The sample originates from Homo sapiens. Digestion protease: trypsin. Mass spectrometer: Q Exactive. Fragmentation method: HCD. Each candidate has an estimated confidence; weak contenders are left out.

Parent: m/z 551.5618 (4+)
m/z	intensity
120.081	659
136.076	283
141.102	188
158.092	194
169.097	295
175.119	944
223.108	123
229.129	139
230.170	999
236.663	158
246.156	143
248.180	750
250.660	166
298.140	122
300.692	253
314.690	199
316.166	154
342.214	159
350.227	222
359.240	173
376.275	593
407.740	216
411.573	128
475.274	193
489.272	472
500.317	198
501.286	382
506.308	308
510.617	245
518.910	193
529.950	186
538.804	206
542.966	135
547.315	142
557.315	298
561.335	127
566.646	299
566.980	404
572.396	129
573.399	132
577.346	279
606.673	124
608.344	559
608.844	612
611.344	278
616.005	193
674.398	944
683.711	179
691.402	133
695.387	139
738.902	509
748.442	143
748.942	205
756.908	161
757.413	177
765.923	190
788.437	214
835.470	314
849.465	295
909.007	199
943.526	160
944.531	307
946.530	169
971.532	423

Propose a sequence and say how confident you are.
* [+229.1629]-RNQVSYVRPAEPAFLAR (0.99)

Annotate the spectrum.
mz,ion
175.119,y1
246.156,y2
359.240,y3
506.308,y4
577.346,y5
674.398,y6
971.532,y9
695.387,y12^2
738.902,y13^2
788.437,y14^2
500.317,b2
250.660,b2^2
314.690,b3^2
407.740,b5^2
489.272,b6^2
538.804,b7^2
411.573,b8^3
510.617,b11^3
542.966,b12^3
849.465,b13^2
566.646,b13^3
158.092,y1-NH3
229.129,y2-NH3
342.214,y3-NH3
611.344,b3-NH3
608.344,b8-NH3^2
756.908,b11-NH3^2
141.102,PA-CO internal
169.097,PA internal
298.140,PAE internal
316.166,PAF internal
120.081,imm. F
136.076,imm. Y
230.170,tag ion
566.980,b13^3 13C
608.844,b8-NH3^2 13C
757.413,b11-NH3^2 13C